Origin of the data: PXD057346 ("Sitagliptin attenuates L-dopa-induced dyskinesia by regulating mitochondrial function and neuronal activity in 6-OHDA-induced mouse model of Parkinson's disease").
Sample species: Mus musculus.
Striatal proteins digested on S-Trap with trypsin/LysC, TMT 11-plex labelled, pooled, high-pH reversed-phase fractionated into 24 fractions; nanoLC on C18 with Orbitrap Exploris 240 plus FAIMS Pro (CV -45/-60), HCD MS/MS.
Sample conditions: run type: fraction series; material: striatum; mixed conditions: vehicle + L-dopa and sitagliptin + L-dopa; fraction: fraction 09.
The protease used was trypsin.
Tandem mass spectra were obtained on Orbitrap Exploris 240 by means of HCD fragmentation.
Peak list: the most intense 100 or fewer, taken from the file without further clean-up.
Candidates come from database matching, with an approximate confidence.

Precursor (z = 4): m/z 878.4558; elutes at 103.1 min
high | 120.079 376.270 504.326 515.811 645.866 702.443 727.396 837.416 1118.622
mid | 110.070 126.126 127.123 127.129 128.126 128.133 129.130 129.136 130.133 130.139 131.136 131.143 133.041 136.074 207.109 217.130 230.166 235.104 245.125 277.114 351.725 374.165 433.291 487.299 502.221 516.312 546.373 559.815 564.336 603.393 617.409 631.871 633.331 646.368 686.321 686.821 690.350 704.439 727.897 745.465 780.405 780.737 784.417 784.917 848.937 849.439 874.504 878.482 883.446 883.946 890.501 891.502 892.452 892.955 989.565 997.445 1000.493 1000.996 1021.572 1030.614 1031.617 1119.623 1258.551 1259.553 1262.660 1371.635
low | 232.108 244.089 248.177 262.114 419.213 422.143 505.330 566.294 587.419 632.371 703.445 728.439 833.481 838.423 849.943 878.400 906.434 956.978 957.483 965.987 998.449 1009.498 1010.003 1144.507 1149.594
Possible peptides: {"(+229.16)-K(+229.16)N(+0.98)TLNPYYNESFSFEVPFEQIQK(+229.16)": 0.99}
Modifications: a TMT 6/10/11-plex tag on the N-terminus, a TMT 6/10/11-plex tag on K1, deamidation on N2 and a TMT 6/10/11-plex tag on K23
Elemental formula: C155[13C]12H247N32[15N]3O47
Monoisotopic mass: 3509.8327 Da
Precursor mass error: -11.0 ppm
Explained intensity: 73%
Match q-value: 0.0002
Protein: Synaptotagmin-1 (Syt1, P46096)
Taxon: Mus musculus
Measured neutral mass: 3509.794 Da
Explained peaks:
| m/z | ion |
|---|---|
| 376.270 | y1 +K(+229.16) |
| 504.326 | y2 +Q |
| 617.409 | y3 +I |
| 745.465 | y4 +Q |
| 874.504 | y5 +E |
| 1021.572 | y6 +F |
| 1118.622 | y7 +P |
| 559.815 | y7²⁺ |
| 587.419 | b1 +(+229.16)-K(+229.16) |
| 702.443 | b2 +N(+0.98) |
| 351.725 | b2²⁺ |
| 1030.614 | b5 +TLN |
| 515.811 | b5²⁺ |
| 564.336 | b6²⁺ +P |
| 645.866 | b7²⁺ +Y |
| 727.396 | b8²⁺ +Y |
| 784.417 | b9²⁺ +N |
| 848.937 | b10²⁺ +E |
| 892.452 | b11²⁺ +S |
| 965.987 | b12²⁺ +F |
| 1009.498 | b13²⁺ +S |
| 487.299 | y2-NH3 |
| 728.439 | y4-NH3 |
| 883.446 | b11-H2O²⁺ |
| 956.978 | b12-H2O²⁺ |
| 1000.493 | b13-H2O²⁺ |
| 207.109 | int SF-CO |
| 217.130 | int PF-CO |
| 235.104 | int SF |
| 244.089 | int NE |
| 245.125 | int PF |
| 277.114 | int FE |
| 374.165 | int PFE |
| 502.221 | int PFEQ |
| 120.079 | immonium F |
| 136.074 | immonium Y |
| 230.166 | tag ion |
| 126.126 | reporter ion |
| 127.123 | reporter ion |
| 127.129 | reporter ion |
| 128.126 | reporter ion |
| 128.133 | reporter ion |
| 129.130 | reporter ion |
| 129.136 | reporter ion |
| 130.133 | reporter ion |
| 130.139 | reporter ion |
| 131.136 | reporter ion |
| 131.143 | reporter ion |
| 505.330 | y2 isotope |
| 516.312 | b5²⁺ isotope |
| 646.368 | b7²⁺ isotope |
| 703.445 | b2 isotope |
| 727.897 | b8²⁺ isotope |
| 784.917 | b9²⁺ isotope |
| 849.439 | b10²⁺ isotope |
| 849.943 | b10²⁺ 2nd isotope |
| 883.946 | b11-H2O²⁺ isotope |
| 892.955 | b11²⁺ isotope |
| 957.483 | b12-H2O²⁺ isotope |
| 1000.996 | b13-H2O²⁺ isotope |
| 1010.003 | b13²⁺ isotope |
| 1031.617 | b5 isotope |
| 1119.623 | y7 isotope |